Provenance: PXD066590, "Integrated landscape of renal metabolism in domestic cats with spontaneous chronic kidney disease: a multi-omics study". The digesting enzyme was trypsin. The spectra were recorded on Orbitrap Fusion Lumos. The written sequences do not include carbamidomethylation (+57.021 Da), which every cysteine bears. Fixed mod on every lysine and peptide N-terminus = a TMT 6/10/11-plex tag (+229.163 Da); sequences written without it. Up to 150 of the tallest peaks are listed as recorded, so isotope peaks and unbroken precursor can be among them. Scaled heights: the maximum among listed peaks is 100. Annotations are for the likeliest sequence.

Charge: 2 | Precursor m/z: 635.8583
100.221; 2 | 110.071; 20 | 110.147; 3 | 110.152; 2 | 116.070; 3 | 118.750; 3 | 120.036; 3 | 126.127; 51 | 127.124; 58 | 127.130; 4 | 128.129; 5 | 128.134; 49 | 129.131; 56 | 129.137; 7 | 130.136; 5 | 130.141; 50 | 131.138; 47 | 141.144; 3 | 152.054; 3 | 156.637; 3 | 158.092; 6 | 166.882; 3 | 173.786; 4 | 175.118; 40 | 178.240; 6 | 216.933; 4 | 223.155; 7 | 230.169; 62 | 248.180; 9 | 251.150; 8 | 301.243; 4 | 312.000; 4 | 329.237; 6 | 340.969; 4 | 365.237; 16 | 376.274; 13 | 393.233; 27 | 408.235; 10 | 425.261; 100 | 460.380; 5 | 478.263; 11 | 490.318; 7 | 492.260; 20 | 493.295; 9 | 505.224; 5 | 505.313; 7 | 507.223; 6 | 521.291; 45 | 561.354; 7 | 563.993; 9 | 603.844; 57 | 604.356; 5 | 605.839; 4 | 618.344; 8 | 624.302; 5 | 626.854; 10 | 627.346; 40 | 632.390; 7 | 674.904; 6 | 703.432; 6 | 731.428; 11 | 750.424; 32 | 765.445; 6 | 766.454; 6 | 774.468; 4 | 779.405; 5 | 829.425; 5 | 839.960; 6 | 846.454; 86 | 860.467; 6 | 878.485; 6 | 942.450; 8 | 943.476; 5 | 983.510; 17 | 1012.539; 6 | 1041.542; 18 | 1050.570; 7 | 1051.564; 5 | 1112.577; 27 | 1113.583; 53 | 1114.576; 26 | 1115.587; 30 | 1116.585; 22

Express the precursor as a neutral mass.
First m/z − 1.00728, then × 2: 1269.702 Da.

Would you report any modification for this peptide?
Nope.

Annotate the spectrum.
110.071 immonium H, 126.127 reporter, 127.124 reporter, 127.130 reporter, 128.129 reporter, 128.134 reporter, 129.131 reporter, 129.137 reporter, 130.136 reporter, 130.141 reporter, 131.138 reporter, 158.092 y1-17, 175.118 y1, 223.155 internal-HI-28, 230.169 cleaved tag, 251.150 internal-HI, 365.237 a1, 393.233 b1, 408.235 y3-17, 425.261 y3, 492.260 b6^2, 493.295 a2, 521.291 b2, 618.344 b3, 626.854 prec-18^2, 627.346 prec-17^2, 703.432 a4, 731.428 b4, 750.424 y6, 829.425 b5-17, 846.454 b5, 860.467 y7-18, 878.485 y7, 983.510 b6

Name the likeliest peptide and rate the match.
YQPIDHIR (99%)

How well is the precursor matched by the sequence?
Calc. m/z 635.8589, error -1.0 ppm.

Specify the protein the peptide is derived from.
Anoctamin (ANO10, A0ABI7WDH8), residues 194 to 201.